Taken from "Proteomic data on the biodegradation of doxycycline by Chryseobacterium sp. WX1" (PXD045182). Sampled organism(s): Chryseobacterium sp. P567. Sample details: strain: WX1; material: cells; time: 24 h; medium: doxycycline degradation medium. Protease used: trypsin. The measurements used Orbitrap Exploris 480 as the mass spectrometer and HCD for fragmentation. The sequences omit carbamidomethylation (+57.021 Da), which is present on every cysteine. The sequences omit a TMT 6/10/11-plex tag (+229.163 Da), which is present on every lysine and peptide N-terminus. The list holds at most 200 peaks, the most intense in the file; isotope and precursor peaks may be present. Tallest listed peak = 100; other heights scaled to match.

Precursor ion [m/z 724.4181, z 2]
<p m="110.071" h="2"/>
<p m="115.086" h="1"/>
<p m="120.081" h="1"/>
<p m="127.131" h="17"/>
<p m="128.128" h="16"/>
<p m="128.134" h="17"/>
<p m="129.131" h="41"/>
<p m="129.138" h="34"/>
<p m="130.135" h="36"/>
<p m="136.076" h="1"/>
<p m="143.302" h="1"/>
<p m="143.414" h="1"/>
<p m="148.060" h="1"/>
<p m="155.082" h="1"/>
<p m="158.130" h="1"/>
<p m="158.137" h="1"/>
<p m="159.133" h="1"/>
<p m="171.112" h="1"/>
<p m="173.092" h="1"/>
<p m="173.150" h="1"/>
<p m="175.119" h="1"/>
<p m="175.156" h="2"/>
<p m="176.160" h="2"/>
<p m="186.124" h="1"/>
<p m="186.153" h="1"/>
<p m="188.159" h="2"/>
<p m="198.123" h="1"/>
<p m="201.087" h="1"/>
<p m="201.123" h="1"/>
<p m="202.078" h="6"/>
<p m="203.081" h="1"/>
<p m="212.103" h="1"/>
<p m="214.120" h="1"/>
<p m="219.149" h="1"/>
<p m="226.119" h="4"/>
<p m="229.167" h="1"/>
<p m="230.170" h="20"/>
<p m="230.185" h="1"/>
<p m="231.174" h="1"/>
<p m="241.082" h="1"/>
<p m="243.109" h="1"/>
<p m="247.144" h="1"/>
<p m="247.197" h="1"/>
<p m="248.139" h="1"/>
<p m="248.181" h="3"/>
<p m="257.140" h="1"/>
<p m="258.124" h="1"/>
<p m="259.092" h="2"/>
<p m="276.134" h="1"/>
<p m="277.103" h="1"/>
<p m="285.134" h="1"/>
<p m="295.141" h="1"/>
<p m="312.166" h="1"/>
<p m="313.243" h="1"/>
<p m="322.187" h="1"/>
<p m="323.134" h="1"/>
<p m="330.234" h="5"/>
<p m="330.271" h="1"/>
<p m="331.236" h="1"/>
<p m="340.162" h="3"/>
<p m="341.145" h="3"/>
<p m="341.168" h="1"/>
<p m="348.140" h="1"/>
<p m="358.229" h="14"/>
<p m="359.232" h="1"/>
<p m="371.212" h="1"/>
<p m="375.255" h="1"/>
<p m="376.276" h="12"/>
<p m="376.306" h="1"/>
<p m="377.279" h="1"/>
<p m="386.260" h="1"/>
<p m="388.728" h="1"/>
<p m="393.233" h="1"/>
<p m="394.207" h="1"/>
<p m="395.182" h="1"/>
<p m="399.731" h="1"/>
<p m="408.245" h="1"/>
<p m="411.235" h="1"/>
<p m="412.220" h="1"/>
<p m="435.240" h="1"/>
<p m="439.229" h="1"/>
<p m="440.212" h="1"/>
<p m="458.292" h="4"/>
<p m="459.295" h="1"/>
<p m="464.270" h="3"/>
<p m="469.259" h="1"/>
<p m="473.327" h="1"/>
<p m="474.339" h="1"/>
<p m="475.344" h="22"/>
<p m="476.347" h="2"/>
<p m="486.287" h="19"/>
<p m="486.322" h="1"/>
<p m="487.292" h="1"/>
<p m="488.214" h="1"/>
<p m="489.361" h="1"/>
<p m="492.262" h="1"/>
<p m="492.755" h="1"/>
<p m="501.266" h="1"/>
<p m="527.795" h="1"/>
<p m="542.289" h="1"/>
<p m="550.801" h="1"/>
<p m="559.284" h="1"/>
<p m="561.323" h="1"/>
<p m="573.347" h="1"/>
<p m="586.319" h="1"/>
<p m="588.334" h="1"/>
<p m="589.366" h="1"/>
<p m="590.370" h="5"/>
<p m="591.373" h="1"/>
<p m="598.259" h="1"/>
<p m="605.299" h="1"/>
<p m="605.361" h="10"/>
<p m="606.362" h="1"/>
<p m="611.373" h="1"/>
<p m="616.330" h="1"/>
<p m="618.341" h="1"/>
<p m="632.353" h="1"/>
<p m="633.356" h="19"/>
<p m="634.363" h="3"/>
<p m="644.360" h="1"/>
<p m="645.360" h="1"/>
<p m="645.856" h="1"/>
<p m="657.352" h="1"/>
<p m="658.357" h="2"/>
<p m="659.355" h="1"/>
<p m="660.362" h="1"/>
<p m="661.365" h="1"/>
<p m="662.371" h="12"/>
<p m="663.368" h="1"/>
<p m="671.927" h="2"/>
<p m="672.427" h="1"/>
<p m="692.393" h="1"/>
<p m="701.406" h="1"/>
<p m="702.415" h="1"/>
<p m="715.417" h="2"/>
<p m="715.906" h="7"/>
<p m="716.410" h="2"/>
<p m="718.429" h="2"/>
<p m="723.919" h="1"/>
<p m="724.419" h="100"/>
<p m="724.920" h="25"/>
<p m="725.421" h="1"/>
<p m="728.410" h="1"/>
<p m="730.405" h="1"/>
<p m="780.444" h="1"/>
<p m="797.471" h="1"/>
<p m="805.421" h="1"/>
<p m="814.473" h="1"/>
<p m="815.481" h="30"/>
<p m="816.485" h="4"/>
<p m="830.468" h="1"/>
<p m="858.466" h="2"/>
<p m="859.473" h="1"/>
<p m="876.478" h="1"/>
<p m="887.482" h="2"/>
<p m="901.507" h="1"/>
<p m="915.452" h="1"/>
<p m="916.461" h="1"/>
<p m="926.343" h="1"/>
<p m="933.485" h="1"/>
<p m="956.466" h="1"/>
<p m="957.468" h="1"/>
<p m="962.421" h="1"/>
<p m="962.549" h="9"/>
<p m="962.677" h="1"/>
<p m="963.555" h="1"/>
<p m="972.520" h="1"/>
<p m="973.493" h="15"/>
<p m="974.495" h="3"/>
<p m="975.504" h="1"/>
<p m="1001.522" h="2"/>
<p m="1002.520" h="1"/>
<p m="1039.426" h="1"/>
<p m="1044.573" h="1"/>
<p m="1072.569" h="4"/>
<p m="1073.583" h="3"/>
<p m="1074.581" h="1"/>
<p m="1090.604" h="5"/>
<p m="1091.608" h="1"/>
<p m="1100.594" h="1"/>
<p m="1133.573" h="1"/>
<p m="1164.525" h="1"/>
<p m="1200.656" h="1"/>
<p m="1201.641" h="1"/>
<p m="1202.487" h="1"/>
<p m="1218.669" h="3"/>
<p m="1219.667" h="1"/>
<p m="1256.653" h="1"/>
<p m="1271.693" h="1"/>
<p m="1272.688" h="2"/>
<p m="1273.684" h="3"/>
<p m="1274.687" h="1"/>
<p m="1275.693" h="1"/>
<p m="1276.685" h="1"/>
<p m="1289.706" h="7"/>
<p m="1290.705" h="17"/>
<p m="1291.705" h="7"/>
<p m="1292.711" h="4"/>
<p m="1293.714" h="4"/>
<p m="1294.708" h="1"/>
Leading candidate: QQFPQDVK (near certain, 99%)
Chemical formula: C60[13C]8H108N14[15N]2O18; Error: -1.4 ppm; Matched intensity: 77%; Cleavages seen: 7 of 7; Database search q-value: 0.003; Neutral mass: 1446.822 Da; Peptide ends: one end was not made by the enzyme; Order taken from the database: none
Annotation: imm(F) = 120.08 | reporter = 127.13 | reporter = 128.13 | reporter = 128.13 | reporter = 129.13 | reporter = 129.14 | reporter = 130.14 | internal PQ-CO = 198.12 | internal PQ = 226.12 | tag ion = 230.17 | tag ion isotope = 231.17 | internal QF-CO = 248.14 | internal QF = 276.13 | a1 = 330.23 | a1 isotope = 331.24 | internal PQD = 341.15 | b1 = 358.23 | b1 isotope = 359.23 | y1 = 376.28 | y1 isotope = 377.28 | y5-NH3²⁺ = 399.73 | y5²⁺ = 408.25 | internal PQDV = 440.21 | a2 = 458.29 | a2 isotope = 459.30 | b2-NH3 = 469.26 | y2 = 475.34 | y2 isotope = 476.35 | b2 = 486.29 | b2 isotope = 487.29 | internal FPQD = 488.21 | y3-NH3 = 573.35 | y3 = 590.37 | y3 isotope = 591.37 | a3 = 605.36 | a3 isotope = 606.36 | b3-NH3 = 616.33 | b3 = 633.36 | b3 isotope = 634.36 | y4-NH3 = 701.41 | a4 = 702.42 | precursor-H2O²⁺ = 715.42 | precursor-NH3²⁺ = 715.91 | precursor-NH3²⁺ isotope = 716.41 | y4 = 718.43 | precursor²⁺ = 724.42 | precursor²⁺ isotope = 724.92 | precursor²⁺ 2nd isotope = 725.42 | b4 = 730.41 | y5-H2O = 797.47 | y5 = 815.48 | y5 isotope = 816.49 | a5 = 830.47 | b5 = 858.47 | b5 isotope = 859.47 | b6-NH3 = 956.47 | b6-NH3 isotope = 957.47 | y6 = 962.55 | y6 isotope = 963.56 | b6 = 973.49 | b6 isotope = 974.50 | b6 2nd isotope = 975.50 | a7 = 1044.57 | b7 = 1072.57 | y7 = 1090.60 | y7 isotope = 1091.61